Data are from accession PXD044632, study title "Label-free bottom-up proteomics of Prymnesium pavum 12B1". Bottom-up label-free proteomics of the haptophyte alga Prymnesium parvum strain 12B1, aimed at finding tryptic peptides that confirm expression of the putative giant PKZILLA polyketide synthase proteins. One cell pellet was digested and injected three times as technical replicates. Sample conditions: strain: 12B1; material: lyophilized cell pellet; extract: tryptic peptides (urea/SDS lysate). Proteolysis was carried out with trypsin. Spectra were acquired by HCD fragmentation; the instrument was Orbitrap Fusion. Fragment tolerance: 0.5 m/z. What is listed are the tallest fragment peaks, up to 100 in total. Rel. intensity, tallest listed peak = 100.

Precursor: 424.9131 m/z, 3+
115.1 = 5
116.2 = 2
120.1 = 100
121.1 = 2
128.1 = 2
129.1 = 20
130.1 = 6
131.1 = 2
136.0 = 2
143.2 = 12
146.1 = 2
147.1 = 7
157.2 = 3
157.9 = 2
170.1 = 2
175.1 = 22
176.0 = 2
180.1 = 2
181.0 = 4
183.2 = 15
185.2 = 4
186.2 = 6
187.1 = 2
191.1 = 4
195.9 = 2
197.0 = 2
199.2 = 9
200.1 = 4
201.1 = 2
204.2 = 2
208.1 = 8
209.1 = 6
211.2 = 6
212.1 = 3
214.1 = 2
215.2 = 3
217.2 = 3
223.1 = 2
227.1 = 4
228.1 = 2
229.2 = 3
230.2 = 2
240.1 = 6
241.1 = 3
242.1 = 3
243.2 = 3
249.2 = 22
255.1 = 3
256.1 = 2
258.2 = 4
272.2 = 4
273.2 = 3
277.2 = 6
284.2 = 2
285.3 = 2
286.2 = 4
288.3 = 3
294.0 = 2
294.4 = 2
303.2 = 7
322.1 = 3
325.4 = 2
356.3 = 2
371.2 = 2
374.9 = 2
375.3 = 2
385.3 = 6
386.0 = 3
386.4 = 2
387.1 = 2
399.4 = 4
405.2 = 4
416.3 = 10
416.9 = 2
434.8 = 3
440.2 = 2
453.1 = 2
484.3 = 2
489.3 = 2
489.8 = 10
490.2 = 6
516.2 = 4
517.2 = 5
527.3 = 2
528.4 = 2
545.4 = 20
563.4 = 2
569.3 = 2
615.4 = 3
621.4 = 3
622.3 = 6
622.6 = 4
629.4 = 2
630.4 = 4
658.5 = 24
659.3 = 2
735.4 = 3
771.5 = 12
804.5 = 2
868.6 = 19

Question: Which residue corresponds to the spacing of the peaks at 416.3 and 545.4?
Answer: Spacing 129.1 -> glutamate (E), residue mass 129.0.

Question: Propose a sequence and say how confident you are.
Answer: FEQPLLELKR [99%]

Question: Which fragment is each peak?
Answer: 120.1 is Imm-F, 658.5 is y_5+, 249.2 is a_2+, 175.1 is y_1+, 545.4 is y_4+, 868.6 is y_7+, 771.5 is y_6+, 489.8 is y_8-H2O++, 416.3 is y_3+, 303.2 is y_2+, 277.2 is b_2+, 286.2 is y_2-NH3+, 405.2 is b_3+, 434.8 is y_7++, 615.4 is b_5+, 527.3 is y_4-H2O+, 659.3 is y_5+ 13C

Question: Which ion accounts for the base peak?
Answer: The peak at m/z 120.1 is the ion Imm-F, which here means the immonium ion of phenylalanine.

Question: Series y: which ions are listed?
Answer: y1, y2, y3, y4, y5, y6 and y7.

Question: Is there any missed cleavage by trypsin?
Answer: The peptide has 1, after K9.